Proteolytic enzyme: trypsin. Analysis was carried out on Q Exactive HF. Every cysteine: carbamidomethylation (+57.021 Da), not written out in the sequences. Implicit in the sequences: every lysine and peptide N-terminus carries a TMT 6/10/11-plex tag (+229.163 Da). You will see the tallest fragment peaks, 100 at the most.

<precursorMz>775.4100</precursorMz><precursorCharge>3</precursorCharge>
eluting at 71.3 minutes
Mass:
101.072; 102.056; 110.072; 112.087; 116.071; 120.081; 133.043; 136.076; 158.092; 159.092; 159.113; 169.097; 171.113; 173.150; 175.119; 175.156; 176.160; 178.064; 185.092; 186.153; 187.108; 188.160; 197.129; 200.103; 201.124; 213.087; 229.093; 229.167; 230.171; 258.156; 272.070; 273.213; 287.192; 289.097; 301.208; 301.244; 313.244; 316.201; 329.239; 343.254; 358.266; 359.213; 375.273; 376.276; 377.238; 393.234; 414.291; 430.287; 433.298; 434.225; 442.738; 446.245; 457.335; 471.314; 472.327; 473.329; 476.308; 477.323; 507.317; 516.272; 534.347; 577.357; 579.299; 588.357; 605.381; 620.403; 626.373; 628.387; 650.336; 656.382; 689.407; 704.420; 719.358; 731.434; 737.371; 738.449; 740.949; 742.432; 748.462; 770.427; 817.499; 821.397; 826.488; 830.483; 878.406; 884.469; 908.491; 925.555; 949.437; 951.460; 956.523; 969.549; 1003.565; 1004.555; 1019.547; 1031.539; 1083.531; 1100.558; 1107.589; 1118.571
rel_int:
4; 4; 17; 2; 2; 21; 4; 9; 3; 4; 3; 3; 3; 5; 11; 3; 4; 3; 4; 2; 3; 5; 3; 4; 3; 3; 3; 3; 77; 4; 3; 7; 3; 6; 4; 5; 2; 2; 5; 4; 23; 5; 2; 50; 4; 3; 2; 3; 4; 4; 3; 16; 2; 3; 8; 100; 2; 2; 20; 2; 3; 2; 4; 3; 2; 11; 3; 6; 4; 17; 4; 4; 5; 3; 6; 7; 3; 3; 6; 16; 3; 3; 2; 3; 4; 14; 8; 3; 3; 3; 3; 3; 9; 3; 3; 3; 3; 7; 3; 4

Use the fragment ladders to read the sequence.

In neutral form, the 3+ precursor at m/z 775.4100 has a mass of 2323.208 Da.

The y series is read from the C-terminus and starts from water plus a proton (19.018):
y1 376.276: +357.258 = K(+229.16)
y2 507.317: +131.041 = M
y3 620.403: +113.086 = L/I
y4 748.462: +128.059 = Q
y5 908.491: +160.029 = C(+57.02)
y7 1107.589: +199.098 = maybe A + Q; order not shown
Interval from the last y ion to the full peptide (MH+): 1216.63 = residues not identified by this step

Starting from a proton (1.007), the b series reads from the N-terminus:
b1 359.213: +358.206 = E with the terminal +229.16
b2 446.245: +87.032 = S
b4 656.382: +210.137 = maybe L/I + P; order not shown
b5 770.427: +114.045 = N
b6 884.469: +114.042 = N
b7 1031.539: +147.070 = F
b8 1118.571: +87.032 = S

b 1118.571 plus y 1107.589 differs from the neutral mass plus two protons by 99.06 = V

These singly charged ions give only part of the sequence: ES<210.137>NNFSV<199.098>CQLMK. Each L may be isoleucine.

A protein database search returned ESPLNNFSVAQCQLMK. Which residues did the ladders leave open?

210.137 Da is PL, whose residues add up to 210.137.
199.098 Da is AQ, whose residues add up to 199.096.
The whole peptide comes to 2323.207 Da, against 2323.208 measured.

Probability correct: 99%
Matched peaks:
m/z 376.276: y1
m/z 507.317: y2
m/z 620.403: y3
m/z 748.462: y4
m/z 908.491: y5
m/z 1107.589: y7
m/z 359.213: b1
m/z 446.245: b2
m/z 656.382: b4
m/z 770.427: b5
m/z 884.469: b6
m/z 1031.539: b7
m/z 1118.571: b8
m/z 358.266: y1-H2O
m/z 731.434: y4-NH3
m/z 1100.558: b8-H2O
m/z 628.387: a4
m/z 742.432: a5
m/z 101.072: Imm-Q
m/z 102.056: Imm-E
m/z 120.081: Imm-F
m/z 133.043: Imm-C(cam)
m/z 230.171: tag ion